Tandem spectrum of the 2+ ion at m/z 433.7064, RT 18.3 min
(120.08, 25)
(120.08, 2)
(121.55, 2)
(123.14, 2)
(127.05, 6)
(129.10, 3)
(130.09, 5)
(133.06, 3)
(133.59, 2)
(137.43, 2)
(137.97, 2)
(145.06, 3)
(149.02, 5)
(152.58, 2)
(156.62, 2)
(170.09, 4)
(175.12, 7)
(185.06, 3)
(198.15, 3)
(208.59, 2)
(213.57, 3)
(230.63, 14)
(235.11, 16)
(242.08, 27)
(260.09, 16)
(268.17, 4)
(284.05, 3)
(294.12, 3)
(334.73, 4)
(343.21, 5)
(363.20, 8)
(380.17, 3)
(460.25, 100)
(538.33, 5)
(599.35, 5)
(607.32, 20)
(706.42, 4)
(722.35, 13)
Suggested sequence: GSDFPSTR
Assignment confidence: highly likely, 90%
Close rivals: n/a
Mods: none
Precursor mass error: +6.1 ppm
Explained intensity: 70%
Cleavages seen: 5 of 7
Neutral mass: 865.398 Da
Order not fixed by the main ion series: G1-S2, S6-T7
Fragment assignments: 120.08 -> imm(F) | 127.05 -> b2-H2O | 145.06 -> b2 | 175.12 -> y1 | 230.63 -> y4++ | 242.08 -> b3-H2O | 260.09 -> b3 | 363.20 -> y3 | 460.25 -> y4 | 607.32 -> y5 | 722.35 -> y6

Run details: Source species: Candidatus Thiodictyon syntrophicum str. Cad16. Cell pellets lysed in sodium deoxycholate, sonicated, digested with iST kit; nanoLC C18 column, Q Exactive DDA, label-free quantification with MaxQuant. Sample conditions: strain: Cad16T; genome: GCA_002813775.1; material: cells from in situ dialysis bag culture; medium: autotrophic Pfennig's medium II; setting: Lake Cadagno chemocline, in situ. The sample was digested using trypsin. Spectra were recorded on Q Exactive using HCD fragmentation.